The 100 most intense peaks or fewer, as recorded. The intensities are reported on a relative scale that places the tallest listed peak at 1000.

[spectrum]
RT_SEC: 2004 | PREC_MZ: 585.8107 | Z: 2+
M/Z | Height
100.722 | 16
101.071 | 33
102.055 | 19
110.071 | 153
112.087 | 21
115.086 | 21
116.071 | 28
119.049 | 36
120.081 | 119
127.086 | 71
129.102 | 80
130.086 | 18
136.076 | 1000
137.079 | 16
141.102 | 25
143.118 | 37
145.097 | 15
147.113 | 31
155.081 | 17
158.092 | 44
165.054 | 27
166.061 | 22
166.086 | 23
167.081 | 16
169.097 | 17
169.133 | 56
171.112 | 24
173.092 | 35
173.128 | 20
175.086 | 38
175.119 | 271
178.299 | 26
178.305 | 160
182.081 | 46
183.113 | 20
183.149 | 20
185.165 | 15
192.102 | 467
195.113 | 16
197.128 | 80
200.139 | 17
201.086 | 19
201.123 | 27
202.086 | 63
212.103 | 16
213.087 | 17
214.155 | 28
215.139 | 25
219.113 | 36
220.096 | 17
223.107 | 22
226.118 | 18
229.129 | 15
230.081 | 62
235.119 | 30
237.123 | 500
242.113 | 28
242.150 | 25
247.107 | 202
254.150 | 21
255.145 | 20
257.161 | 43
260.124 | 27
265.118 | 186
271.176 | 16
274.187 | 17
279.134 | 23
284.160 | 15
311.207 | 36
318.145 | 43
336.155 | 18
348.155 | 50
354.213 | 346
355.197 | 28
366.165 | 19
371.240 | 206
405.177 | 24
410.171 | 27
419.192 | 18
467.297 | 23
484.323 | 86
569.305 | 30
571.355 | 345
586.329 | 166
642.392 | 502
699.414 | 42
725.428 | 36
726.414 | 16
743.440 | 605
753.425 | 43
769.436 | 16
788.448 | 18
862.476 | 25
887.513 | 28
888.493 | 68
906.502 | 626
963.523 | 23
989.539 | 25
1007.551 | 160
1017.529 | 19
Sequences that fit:
1. YTYTASLPVR (firm)
PTMs: none | Formula: C54H83N13O16 | Theoretical neutral mass: 1169.6081 Da | Precursor mass error: -1.0 ppm | Cleavages seen: 9 of 9 | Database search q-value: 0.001 | Protein match: MD-2-related lipid-recognition domain-containing protein (O3P69_017183, A0AAW0TUR3) | Location: 108-117 | Organism: Scylla paramamosain | Stretches of unproven order: none
Ions assigned: 136.076 imm(Y) | 906.502 y8 | 743.440 y7 | 642.392 y6 | 237.123 a2 | 354.213 y3-NH3 | 571.355 y5 | 175.119 y1 | 371.240 y3 | 247.107 b2-H2O | 265.118 b2 | 1007.551 y9 | 484.323 y4 | 197.128 internal-PV | 888.493 y8-H2O | 169.133 internal-PV-CO | 348.155 internal-TYT-H2O | 158.092 y1-NH3 | 318.145 internal-YTA-H2O | 257.161 y2-NH3 | 725.428 y7-H2O | 173.092 internal-TA | 242.113 internal-TAS-H2O | 260.124 internal-TAS | 201.123 internal-SL | 410.171 b3-H2O | 989.539 y9-H2O | 467.297 y4-NH3 | 112.087 imm(R-NH3) | 173.128 internal-SL-CO | 183.113 internal-SL-H2O | 366.165 internal-TYT | 336.155 internal-YTA | 155.081 internal-TA-H2O | 274.187 y2 | 137.079 imm(Y) isotope | 726.414 y7-NH3 | 145.097 internal-TA-CO

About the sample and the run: Source organism: Scylla paramamosain. The sample was digested using trypsin. Spectra were recorded on Orbitrap Fusion Lumos using HCD fragmentation.